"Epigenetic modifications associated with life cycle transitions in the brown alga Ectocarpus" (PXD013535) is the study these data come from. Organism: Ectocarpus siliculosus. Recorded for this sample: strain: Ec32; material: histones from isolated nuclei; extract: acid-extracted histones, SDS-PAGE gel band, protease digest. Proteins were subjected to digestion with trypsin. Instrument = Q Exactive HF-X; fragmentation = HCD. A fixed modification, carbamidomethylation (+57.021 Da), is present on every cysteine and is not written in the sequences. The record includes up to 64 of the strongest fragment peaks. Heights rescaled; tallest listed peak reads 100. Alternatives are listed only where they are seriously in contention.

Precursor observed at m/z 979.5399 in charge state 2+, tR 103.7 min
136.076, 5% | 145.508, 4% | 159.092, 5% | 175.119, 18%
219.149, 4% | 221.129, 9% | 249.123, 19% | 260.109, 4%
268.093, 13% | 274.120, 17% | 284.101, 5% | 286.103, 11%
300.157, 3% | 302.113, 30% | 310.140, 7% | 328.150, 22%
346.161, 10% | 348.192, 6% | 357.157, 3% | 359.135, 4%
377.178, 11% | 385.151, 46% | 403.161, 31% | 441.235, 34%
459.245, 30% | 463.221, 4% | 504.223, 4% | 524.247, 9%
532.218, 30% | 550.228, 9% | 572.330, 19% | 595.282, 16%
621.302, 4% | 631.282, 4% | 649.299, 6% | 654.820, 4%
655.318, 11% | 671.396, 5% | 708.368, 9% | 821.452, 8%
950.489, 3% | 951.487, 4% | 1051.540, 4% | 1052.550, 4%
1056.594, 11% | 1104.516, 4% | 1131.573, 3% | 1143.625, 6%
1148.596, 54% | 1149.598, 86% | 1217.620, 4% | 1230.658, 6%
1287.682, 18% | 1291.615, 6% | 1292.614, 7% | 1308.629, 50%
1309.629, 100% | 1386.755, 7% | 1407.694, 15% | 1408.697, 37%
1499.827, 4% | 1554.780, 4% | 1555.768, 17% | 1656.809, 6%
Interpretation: [+42.0106]-TTTLLVGSSPDALATELVK, 0.90
Modified residues: acetylation on the N-terminus; Molecular formula: C86H148N20O31; Backbone bonds with an ion: 7 of 18; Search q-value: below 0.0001; Source protein: 6-phosphogluconolactonase (Esi_0024_0099, D8LJ68); Protein positions: 2-20; Protein's organism: Ectocarpus siliculosus; Order taken from the database: T1-T3, P10-K19
Identified fragments:
136.076, 5% ? | 145.508, 4% ? | 159.092, 5% ? | 175.119, 18% ?
219.149, 4% ? | 221.129, 9% ? | 249.123, 19% ? | 260.109, 4% ?
268.093, 13% ? | 274.120, 17% ? | 284.101, 5% ? | 286.103, 11% ?
300.157, 3% ? | 302.113, 30% ? | 310.140, 7% ? | 328.150, 22% b3-H2O
346.161, 10% b3 | 348.192, 6% ? | 357.157, 3% ? | 359.135, 4% ?
377.178, 11% ? | 385.151, 46% ? | 403.161, 31% ? | 441.235, 34% b4-H2O
459.245, 30% b4 | 463.221, 4% ? | 504.223, 4% ? | 524.247, 9% ?
532.218, 30% ? | 550.228, 9% ? | 572.330, 19% b5 | 595.282, 16% ?
621.302, 4% ? | 631.282, 4% ? | 649.299, 6% ? | 654.820, 4% ?
655.318, 11% ? | 671.396, 5% b6 | 708.368, 9% ? | 821.452, 8% ?
950.489, 3% ? | 951.487, 4% ? | 1051.540, 4% ? | 1052.550, 4% ?
1056.594, 11% y10 | 1104.516, 4% ? | 1131.573, 3% ? | 1143.625, 6% y11
1148.596, 54% ? | 1149.598, 86% ? | 1217.620, 4% ? | 1230.658, 6% y12
1287.682, 18% y13 | 1291.615, 6% ? | 1292.614, 7% ? | 1308.629, 50% ?
1309.629, 100% ? | 1386.755, 7% y14 | 1407.694, 15% ? | 1408.697, 37% ?
1499.827, 4% y15 | 1554.780, 4% ? | 1555.768, 17% ? | 1656.809, 6% ?
Likely co-fragmented peptide: DWTFVCPTEIIAFSDR [z=2] - y1 = 175.119, b2 = 302.113, y3 = 377.178, b3 = 403.161, y4 = 524.247, b4 = 550.228, y5 = 595.282, b5 = 649.299, y6 = 708.368, y7 = 821.452, y8 = 950.489, y9 = 1051.540, y10 = 1148.596, y11 = 1308.629, y12 = 1407.694